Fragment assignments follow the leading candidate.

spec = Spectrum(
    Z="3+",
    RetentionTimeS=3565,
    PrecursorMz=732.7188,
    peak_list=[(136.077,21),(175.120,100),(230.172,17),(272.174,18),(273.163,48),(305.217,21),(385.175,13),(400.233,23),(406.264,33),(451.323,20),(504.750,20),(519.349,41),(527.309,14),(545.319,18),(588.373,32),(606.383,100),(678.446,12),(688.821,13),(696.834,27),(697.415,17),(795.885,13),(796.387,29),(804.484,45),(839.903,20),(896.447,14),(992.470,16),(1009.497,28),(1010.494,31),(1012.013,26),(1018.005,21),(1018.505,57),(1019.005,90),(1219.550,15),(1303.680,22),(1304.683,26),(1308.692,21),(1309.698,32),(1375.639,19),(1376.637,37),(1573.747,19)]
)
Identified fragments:
ion	m/z
Y immonium	136.077
y1	175.120
y4^2	273.163
cleaved tag	305.217
internal PSAE	385.175
b1	406.264
y8^2	504.750
b2	519.349
y4-18	527.309
y4	545.319
b3-18	588.373
b3	606.383
y12^2	696.834
y14^2	795.885
b5	804.484
y12-17	1375.639
y14-17	1573.747
Peptide: [+304.2071]-TLSPTPSAEGYQDVRDR - 0.90
PTMs: a TMTpro tag on the N-terminus
Precursor mass error: +9.2 ppm
Backbone bonds with an ion: 7 of 16
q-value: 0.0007
Taxon: Mus musculus
Neutral mass: 2195.135 Da
Stretches of unproven order: P4-T5, P6-E9, G10-D13, V14-D16

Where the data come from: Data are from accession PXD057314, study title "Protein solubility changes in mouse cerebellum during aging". Sample species: Mus musculus. Conditions of this sample: run type: fraction series; material: cerebellum; fraction: 54. Proteins were digested with trypsin. MS instrument: Orbitrap Exploris 480 | fragmentation: HCD.